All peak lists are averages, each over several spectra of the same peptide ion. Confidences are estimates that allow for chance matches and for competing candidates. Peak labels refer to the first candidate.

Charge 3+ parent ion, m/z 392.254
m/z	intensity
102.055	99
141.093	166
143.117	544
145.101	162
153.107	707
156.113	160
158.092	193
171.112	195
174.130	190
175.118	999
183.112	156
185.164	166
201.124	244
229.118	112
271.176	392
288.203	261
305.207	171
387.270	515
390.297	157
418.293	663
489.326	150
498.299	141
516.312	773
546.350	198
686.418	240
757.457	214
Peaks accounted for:
y1 +R: 175.118
y2 +L: 288.203
y3 +V: 387.270
y4 +E: 516.312
y6 +GL: 686.418
y7 +A: 757.457
b1 +[iTRAQ8plex]-I: 418.293
b2 +A: 489.326
b3 +G: 546.350
y1-NH3: 158.092
y2-NH3: 271.176
y4-H2O: 498.299
a1: 390.297
internal-GL-CO: 143.117
internal-GL: 171.112
internal-EV-CO: 201.124
internal-EV: 229.118
immonium E: 102.055
tag ion: 305.207
Likeliest peptide: [iTRAQ8plex]-IAGLEVLR (firm)
PTMs: an iTRAQ 8-plex tag on the N-terminus
Order not fixed by the main ion series: none

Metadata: Species of origin: Arabidopsis thaliana. The experiment used HCD for fragmentation.